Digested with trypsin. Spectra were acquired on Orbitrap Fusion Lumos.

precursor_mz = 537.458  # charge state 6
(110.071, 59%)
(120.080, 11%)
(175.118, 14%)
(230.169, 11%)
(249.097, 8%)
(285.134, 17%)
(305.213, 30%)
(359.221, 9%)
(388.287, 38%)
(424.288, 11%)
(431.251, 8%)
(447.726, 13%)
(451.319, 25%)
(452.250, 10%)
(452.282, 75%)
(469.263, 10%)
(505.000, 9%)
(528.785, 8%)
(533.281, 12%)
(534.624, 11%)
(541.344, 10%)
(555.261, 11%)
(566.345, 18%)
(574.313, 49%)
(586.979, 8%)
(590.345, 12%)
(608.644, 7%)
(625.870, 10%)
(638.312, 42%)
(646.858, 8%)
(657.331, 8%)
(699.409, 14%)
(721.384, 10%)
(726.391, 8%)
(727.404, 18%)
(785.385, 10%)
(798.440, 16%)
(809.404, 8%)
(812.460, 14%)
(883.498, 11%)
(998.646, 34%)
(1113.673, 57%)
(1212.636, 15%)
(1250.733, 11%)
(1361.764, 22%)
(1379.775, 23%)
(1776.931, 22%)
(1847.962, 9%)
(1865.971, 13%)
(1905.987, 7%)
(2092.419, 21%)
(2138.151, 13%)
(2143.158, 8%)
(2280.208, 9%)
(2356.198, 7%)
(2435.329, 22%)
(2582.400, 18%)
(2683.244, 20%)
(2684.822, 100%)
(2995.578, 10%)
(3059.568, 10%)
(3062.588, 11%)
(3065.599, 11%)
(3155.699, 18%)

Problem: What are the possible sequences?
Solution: [TMTpro]-M[Oxidation]ADFHK[TMTpro]EELDEHDK[TMTpro]DK[TMTpro] (confidence 99%)

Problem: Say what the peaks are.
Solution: 451.319 is y1, 566.345 is y2, 998.646 is y3, 1113.673 is y4, 1250.733 is y5, 625.870 is y5^2, 1379.775 is y6, 1865.971 is y10, 2435.329 is y12, 2582.400 is y13, 452.250 is b1, 638.312 is b3, 785.385 is b4, 657.331 is b11^3, 1361.764 is y6-18, 1847.962 is y10-18, 574.313 is b3-64, 721.384 is b4-64, 1776.931 is b10-64, 1905.987 is b11-64, 534.624 is prec-17^6, 699.409 is internal HK[TMTpro]E, 110.071 is immonium H, 120.080 is immonium F, 305.213 is intact tag